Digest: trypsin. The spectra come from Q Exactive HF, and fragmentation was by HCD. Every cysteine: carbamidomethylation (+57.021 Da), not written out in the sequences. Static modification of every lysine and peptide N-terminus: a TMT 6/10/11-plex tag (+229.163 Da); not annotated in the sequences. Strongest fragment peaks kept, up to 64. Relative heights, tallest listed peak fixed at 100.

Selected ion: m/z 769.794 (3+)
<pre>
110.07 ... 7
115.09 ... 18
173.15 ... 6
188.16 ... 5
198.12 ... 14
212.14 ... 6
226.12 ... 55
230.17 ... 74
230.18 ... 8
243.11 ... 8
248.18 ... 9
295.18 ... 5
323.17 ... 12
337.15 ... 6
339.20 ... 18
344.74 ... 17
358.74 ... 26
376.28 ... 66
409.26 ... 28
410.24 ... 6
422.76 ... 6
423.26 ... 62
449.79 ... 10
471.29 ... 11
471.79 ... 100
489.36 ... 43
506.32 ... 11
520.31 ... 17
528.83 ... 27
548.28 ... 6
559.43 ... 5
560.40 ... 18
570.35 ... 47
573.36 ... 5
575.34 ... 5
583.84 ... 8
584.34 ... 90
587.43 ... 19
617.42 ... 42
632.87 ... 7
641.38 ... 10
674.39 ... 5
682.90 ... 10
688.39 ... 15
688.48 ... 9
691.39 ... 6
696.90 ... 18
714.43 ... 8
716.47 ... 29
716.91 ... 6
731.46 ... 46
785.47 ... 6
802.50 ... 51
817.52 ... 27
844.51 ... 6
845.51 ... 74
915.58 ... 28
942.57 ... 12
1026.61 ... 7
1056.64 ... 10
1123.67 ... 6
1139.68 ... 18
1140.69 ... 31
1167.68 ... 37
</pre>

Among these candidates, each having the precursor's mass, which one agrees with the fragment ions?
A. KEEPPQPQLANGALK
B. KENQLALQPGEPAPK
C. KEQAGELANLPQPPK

The answer is KEEPPQPQLANGALK, option A.

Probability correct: 0.99
Peak identities:
376.28,y1 +K
489.36,y2 +L
560.40,y3 +A
617.42,y4 +G
731.46,y5 +N
802.50,y6 +A
915.58,y7 +L
1140.69,y9 +PQ
587.43,b1 +K
716.47,b2 +E
358.74,b2++
845.51,b3 +E
423.26,b3++
942.57,b4 +P
471.79,b4++
520.31,b5++ +P
1167.68,b6 +Q
584.34,b6++
632.87,b7++ +P
696.90,b8++ +Q
714.43,y5-NH3
785.47,y6-NH3
1026.61,y8-NH3
1123.67,y9-NH3
575.34,b6-H2O++
688.39,b8-NH3++
559.43,a1
688.48,a2
817.52,a3
1139.68,a6
198.12,PQ-CO internal
226.12,PQ internal
243.11,ANG internal
323.17,PPQ internal
339.20,PQL internal
410.24,PQLA internal
548.28,PPQPQ internal
230.17,whole tag